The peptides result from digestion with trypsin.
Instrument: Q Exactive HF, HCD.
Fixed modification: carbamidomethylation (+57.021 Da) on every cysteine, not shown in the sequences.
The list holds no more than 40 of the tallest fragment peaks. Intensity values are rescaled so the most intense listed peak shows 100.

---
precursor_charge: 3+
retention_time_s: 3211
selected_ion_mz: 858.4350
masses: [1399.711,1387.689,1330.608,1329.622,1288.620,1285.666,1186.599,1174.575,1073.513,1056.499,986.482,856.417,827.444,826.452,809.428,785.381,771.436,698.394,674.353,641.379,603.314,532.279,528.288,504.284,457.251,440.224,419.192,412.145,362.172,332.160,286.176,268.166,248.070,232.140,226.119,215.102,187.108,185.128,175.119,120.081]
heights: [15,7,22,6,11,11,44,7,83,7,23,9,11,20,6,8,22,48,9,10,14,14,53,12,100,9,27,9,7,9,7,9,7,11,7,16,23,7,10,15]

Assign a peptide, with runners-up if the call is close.
DVFGLAAGSDQLNVISCQGLAPQGR - 99%

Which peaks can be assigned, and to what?
imm F (120.08), y1 (175.12), int. LA (185.13), a2 (187.11), b2 (215.10), int. PQ (226.12), y2 (232.14), int. SC (248.07), b3 (362.17), b4 (419.19), y4-NH3 (440.22), y4 (457.25), a5 (504.28), y5 (528.29), b5 (532.28), b6 (603.31), y6 (641.38), b7 (674.35), y7 (698.39), y8-NH3 (809.43), y8 (826.45), y9 (986.48), y10 (1073.51), b12 (1174.58), y11 (1186.60), y12 (1285.67), b13 (1288.62), b14 (1387.69), y13 (1399.71)

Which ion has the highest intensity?
The ion y4 accounts for m/z 457.251: the last 4 residues (PQGR), charge 1+.

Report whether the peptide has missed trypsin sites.
Missed cleavages: none.